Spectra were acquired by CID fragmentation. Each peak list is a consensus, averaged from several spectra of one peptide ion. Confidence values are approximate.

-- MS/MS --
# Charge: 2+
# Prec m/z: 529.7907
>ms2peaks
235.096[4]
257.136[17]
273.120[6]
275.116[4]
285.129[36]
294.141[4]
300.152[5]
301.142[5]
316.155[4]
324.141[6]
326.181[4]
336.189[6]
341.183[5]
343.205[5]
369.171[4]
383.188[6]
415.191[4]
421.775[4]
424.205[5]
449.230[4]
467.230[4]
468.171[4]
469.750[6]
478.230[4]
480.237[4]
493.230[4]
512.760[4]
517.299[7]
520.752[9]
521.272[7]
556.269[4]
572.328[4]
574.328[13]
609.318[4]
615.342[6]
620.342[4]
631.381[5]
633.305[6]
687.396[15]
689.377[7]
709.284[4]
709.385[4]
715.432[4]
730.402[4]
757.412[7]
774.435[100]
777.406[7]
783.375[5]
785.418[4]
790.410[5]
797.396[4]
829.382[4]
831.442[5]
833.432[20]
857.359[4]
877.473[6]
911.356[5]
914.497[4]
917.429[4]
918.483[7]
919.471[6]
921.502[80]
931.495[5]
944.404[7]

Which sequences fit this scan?
* HFSLGTQLR (prob. 99%)

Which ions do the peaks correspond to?
257.136 is a2 | 285.129 is b2 | 467.230 is b4-H2O | 517.299 is y4 | 521.272 is p-NH3 2+ | 574.328 is y5 | 687.396 is y6 | 757.412 is y7-NH3 | 774.435 is y7 | 921.502 is y8

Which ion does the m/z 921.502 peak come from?
m/z: 921.502 | Ion: y8 | Description: the last 8 residues (FSLGTQLR), charge 1+

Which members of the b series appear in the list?
b2.